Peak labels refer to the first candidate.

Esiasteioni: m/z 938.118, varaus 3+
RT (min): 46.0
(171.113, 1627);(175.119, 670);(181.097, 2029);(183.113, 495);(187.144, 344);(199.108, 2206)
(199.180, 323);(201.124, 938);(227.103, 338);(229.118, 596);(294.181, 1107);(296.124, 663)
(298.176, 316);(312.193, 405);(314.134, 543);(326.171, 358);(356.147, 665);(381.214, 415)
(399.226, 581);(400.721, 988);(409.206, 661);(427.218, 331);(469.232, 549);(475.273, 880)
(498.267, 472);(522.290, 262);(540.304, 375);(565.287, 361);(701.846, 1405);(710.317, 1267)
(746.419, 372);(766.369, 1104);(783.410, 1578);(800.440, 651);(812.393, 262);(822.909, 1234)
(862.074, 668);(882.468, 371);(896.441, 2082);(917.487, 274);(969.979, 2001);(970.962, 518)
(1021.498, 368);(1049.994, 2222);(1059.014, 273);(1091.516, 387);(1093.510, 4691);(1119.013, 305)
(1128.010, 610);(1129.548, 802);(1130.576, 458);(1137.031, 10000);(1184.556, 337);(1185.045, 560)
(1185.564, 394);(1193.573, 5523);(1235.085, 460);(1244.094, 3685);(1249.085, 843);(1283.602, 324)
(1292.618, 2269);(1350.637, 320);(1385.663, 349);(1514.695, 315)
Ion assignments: y1 at 175.119, y4 at 475.273, y7 at 800.440, y7 2+ at 400.721, y13 2+ at 701.846, y14 2+ at 766.369, y15 2+ at 822.909, y16 2+ at 896.441, y17 2+ at 969.979, y18 2+ at 1049.994, y19 2+ at 1093.510, y20 2+ at 1137.031, y21 2+ at 1193.573, y22 2+ at 1244.094, y23 2+ at 1292.618, b2 at 229.118, b3 at 326.171, b4 at 427.218, b5 at 540.304, y7-NH3 at 783.410, y13-NH3 at 1385.663, y14-NH3 at 1514.695, y20-H2O 2+ at 1128.010, y21-H2O 2+ at 1184.556, y21-NH3 2+ at 1185.045, y22-H2O 2+ at 1235.085, y23-H2O 2+ at 1283.602, b4-H2O at 409.206, b5-H2O at 522.290, a2 at 201.124, a3 at 298.176, a4 at 399.226, internal-PT-CO at 171.113, internal-PT-H2O at 181.097, internal-PT at 199.108, internal-PTL-H2O at 294.181, internal-DPT-H2O at 296.124, internal-PTL at 312.193, internal-DPT at 314.134
Assignment: LDPTLSSC[+57.0215]FFIESC[+57.0215]GAQVPVEGSRR
Confidence in the match: 99%
Competing matches: none found
PTMs: carbamidomethylation on C8 and carbamidomethylation on C14
Calculated monoisotopic mass: 2811.3320 Da
Backbone bonds with an ion: 14 of 24
Precursor neutral mass: 2811.332 Da

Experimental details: The sample: run type: standard. The peptide ions were fragmented by HCD. No biological sample was used; the peptides were synthesised.